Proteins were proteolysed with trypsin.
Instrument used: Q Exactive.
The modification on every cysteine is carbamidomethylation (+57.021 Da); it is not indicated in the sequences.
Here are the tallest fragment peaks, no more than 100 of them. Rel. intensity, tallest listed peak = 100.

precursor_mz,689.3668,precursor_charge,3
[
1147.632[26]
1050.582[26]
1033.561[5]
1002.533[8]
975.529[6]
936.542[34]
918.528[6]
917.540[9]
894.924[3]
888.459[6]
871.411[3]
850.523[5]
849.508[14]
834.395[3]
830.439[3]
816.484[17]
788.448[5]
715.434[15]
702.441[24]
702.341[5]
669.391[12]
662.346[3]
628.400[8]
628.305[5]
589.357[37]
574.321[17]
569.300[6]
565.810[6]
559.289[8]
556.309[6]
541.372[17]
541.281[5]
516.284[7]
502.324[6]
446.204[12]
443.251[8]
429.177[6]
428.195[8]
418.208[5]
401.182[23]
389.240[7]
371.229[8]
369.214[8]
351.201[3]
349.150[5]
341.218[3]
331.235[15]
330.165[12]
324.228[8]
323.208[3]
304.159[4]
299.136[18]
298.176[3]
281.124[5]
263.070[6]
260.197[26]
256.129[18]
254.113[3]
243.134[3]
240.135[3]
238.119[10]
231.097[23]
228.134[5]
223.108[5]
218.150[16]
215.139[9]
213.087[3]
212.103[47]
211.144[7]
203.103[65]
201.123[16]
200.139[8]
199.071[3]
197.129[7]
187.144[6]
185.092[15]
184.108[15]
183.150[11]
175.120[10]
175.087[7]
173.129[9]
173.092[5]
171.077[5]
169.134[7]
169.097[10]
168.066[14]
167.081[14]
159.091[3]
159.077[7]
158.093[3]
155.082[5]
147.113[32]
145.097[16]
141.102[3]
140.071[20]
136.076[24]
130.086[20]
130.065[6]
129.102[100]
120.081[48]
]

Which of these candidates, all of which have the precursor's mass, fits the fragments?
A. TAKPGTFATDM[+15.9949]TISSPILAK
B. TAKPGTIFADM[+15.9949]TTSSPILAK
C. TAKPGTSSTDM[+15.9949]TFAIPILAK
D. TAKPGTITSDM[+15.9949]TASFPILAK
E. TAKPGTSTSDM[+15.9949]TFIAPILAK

B (TAKPGTIFADM[+15.9949]TTSSPILAK). The b and y ion matches total 9 for A, 13 for B, 7 for C, 8 for D and 7 for E.

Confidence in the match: near certain, 99%
Fragment ions: 120.081 (F immonium); 129.102 (y1-18); 130.086 (y1-17); 145.097 (a2); 147.113 (y1); 155.082 (b2-18); 173.092 (b2); 200.139 (y2-18); 201.123 (y2-17); 218.150 (y2); 228.134 (b5^2+); 238.119 (int. PGT-18); 256.129 (int. PGT); 298.176 (int. SPI); 324.228 (int. PIL); 331.235 (y3); 369.214 (int. PGTI); 516.284 (int. PGTIF); 541.372 (y5); 556.309 (b6); 628.400 (y6); 669.391 (b7); 715.434 (y7); 816.484 (y8); 917.540 (y9); 1002.533 (b10)